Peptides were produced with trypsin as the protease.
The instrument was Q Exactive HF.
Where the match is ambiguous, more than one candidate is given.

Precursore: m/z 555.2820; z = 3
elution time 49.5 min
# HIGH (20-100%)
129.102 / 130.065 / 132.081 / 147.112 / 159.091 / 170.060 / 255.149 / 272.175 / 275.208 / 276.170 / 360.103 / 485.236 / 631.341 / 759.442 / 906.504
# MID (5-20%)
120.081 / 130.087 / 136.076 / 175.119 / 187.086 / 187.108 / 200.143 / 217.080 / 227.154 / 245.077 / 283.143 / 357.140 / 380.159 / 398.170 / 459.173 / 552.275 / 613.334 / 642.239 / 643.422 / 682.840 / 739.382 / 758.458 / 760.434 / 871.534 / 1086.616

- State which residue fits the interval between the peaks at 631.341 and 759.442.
  The gap is 128.101, which matches lysine (K), residue mass 128.095.

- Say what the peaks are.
  147.112 y1
275.208 y2
631.341 y6
759.442 y7
906.504 y8
682.840 y12 2+
739.382 y13 2+
129.102 y1-H2O
130.087 y1-NH3
187.108 y3-NH3 2+
613.334 y6-H2O
272.175 a2
217.080 internal DE-CO
245.077 internal DE
276.170 internal FK
357.140 internal PSGD
360.103 internal DED
459.173 internal DEDV
485.236 internal PSGDK
120.081 F immonium
159.091 W immonium

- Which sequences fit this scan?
    WLDEDVFKPSGDKK (confident)

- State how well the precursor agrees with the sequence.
  The deviation from the calculated m/z of 555.2824 is -0.7 ppm.

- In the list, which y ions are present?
  y1, y2, y6, y7, y8, y12 and y13.

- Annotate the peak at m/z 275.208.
  The peak at m/z 275.208 is the ion y2, which here means the last 2 residues (KK), charge 1+.